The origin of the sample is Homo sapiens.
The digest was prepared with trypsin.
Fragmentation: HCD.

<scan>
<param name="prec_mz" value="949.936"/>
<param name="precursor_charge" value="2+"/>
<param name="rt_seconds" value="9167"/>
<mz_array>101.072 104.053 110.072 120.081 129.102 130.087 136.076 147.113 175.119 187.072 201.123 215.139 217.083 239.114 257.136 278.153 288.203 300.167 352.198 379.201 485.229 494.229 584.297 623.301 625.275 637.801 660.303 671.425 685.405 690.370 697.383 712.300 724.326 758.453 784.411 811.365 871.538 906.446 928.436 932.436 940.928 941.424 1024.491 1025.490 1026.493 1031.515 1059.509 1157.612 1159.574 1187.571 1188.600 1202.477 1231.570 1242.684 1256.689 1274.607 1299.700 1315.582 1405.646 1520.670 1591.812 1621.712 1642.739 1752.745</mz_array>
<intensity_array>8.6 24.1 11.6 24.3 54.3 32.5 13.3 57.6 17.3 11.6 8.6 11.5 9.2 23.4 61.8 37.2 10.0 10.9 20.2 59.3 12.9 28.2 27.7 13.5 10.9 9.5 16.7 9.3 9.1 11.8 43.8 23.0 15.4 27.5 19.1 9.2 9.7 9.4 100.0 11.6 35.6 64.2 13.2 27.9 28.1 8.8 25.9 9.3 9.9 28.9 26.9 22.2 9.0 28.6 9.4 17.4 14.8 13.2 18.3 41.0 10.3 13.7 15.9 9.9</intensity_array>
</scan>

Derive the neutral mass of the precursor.
M = (m/z − 1.00728) × 2 = 1897.857 Da.

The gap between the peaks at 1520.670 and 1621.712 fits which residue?
For a gap of 101.042, the match is threonine (T), with residue mass 101.048.

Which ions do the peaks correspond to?
  147.113 y1
  278.153 y2
  379.201 y3
  494.229 y4
  625.275 y5
  712.300 y6
  1202.477 y11
  1315.582 y12
  1642.739 y15
  257.136 b2
  485.229 b4
  584.297 b5
  697.383 b6
  784.411 b7
  1059.509 b10
  1187.571 b11
  1274.607 b12
  637.801 b12++
  1405.646 b13
  1520.670 b14
  1621.712 b15
  811.365 b15++
  1752.745 b16
  129.102 y1-H2O
  130.087 y1-NH3
  1031.515 a10
  1159.574 a11
  940.928 precursor-H2O++
  941.424 precursor-NH3++
  201.123 IS internal
  217.083 DT internal
  101.072 immonium Q
  104.053 immonium M

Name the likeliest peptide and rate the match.
(+43.01)-GRPMVISSGMQSMDTMK, probability 99%

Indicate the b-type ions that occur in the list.
b2, b4, b5, b6, b7, b10, b11, b12, b13, b14, b15 and b16.